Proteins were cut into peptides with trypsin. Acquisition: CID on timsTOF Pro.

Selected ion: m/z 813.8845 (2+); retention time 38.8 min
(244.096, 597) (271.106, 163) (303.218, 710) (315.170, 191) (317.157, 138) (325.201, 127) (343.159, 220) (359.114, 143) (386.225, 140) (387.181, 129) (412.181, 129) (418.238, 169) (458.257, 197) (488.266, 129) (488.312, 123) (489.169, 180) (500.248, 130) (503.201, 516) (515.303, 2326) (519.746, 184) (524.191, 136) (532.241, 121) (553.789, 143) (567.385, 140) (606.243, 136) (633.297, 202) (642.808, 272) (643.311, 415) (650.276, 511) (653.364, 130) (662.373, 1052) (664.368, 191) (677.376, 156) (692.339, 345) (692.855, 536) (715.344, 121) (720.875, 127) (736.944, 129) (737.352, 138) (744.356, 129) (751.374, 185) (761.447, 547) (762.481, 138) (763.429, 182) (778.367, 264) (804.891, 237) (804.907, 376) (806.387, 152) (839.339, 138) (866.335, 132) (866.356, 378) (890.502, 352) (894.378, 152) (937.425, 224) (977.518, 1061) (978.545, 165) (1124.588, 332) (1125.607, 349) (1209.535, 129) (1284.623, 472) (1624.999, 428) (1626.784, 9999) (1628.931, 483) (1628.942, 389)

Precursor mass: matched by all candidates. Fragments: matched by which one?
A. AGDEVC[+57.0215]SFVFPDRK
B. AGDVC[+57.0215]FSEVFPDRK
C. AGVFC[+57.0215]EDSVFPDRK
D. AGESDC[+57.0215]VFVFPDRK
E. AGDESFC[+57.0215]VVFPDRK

Candidate B. The b and y ion matches total 9 for A, 15 for B, 7 for C, 7 for D and 9 for E.

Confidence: confident, 99%
Fragment annotation:
b3	244.10
y2	303.22
a4	315.17
b4	343.16
y3	418.24
b5	503.20
y4	515.30
internal-C[+57.0215]FSE	524.19
y9-H2O++	553.79
y10++	642.81
y10++ isotope	643.31
b6	650.28
y5	662.37
y11++	692.34
y6	761.45
y13++	778.37
precursor-H2O++	804.89
b8	866.34
y7	890.50
y8	977.52
y9	1124.59
b11	1209.54
y10	1284.62
precursor	1626.78